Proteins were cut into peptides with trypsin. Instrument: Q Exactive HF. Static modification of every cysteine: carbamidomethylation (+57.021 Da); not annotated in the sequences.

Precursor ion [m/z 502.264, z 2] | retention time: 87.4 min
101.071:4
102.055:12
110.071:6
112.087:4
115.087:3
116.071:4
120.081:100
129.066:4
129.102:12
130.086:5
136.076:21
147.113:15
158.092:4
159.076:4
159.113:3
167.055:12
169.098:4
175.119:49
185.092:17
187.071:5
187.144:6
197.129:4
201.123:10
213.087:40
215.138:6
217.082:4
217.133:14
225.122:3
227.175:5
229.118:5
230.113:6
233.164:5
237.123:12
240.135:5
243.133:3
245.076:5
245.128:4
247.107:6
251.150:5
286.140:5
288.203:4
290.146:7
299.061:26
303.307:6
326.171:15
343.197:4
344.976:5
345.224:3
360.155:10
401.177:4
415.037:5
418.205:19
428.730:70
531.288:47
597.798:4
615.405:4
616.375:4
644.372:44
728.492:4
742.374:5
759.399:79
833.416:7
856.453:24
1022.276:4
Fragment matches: 101.07 (Imm-Q); 112.09 (Imm-R-17); 120.08 (Imm-F); 158.09 (y1-17); 175.12 (y1); 185.09 (int. PD-28); 201.12 (int. DI-28); 213.09 (int. PD); 217.13 (a2); 227.18 (int. IL); 229.12 (int. DI); 245.13 (b2); 290.15 (y2); 326.17 (int. PDI); 360.16 (b3); 401.18 (y3-17); 418.21 (y3); 428.73 (y7(2+)); 531.29 (y4); 644.37 (y5); 742.37 (y6-17); 759.40 (y6); 856.45 (y7)
Top candidate: FPDILQDR (0.99)
PTMs: none | Molecular formula: C45H70N12O14 | Calculated monoisotopic mass: 1002.5134 Da | Matched intensity: 69% | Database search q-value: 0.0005 | Observed mass: 1002.513 Da | Order taken from the database: none